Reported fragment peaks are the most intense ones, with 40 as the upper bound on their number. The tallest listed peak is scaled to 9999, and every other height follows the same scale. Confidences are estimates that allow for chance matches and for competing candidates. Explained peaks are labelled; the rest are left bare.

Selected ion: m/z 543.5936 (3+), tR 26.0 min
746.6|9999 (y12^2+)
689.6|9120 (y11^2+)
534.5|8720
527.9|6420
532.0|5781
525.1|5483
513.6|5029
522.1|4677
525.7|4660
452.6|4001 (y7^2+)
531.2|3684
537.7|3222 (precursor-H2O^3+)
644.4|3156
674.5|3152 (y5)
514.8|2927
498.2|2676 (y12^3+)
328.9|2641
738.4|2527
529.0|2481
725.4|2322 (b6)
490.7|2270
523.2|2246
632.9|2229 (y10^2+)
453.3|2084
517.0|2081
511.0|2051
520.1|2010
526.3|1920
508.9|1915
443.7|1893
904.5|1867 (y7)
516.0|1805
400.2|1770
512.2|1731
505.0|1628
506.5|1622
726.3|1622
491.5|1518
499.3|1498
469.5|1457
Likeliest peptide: HNLC[Propionamide]GETEEEKIR
Confidence in the match: 35%

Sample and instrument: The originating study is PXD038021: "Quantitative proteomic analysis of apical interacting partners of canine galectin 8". The sample material stems from Canis lupus familiaris. Recorded for this sample: treatment: GST-galectin 8 pull-down; extract: apical biotinylation and two-step affinity purification. The digesting enzyme was trypsin. MS instrument: LTQ Orbitrap Elite | fragmentation: CID. Low-resolution MS/MS; allow 0.5 m/z on fragment masses.